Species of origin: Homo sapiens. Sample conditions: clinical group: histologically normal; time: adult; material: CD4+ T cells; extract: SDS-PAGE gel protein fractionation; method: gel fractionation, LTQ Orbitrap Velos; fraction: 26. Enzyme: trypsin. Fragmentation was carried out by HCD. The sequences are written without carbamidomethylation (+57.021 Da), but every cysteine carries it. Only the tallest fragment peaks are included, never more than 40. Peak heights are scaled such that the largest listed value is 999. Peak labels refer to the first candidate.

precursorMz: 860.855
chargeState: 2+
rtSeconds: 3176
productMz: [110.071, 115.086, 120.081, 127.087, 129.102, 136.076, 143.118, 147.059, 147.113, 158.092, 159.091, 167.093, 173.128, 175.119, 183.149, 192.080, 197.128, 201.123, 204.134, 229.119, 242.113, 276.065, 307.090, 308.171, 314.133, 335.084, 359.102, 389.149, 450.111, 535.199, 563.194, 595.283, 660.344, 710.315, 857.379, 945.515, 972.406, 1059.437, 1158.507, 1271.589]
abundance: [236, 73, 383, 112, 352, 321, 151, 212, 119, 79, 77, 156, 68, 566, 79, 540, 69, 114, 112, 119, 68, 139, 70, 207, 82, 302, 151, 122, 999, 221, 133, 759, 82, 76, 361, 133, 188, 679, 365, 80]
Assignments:
ion	m/z
y1	175.12
y5	595.28
y6	710.32
y7	857.38
y8	972.41
y9	1059.44
y10	1158.51
y11	1271.59
b2	335.08
b3	450.11
b4	563.19
y1-NH3	158.09
a1	147.06
a2	307.09
a4	535.20
int(DL-CO)	201.12
int(DL)	229.12
int(CD)	276.07
int(CDL)	389.15
imm F	120.08
Possible identities:
* [+43.0058]-MCDLVSDFDGFSER (secure)
Theoretical neutral mass: 1719.6869 Da
Matched intensity: 65%
Backbone bonds with an ion: 9 of 13
Protein's organism: Homo sapiens
Measured neutral mass: 1719.695 Da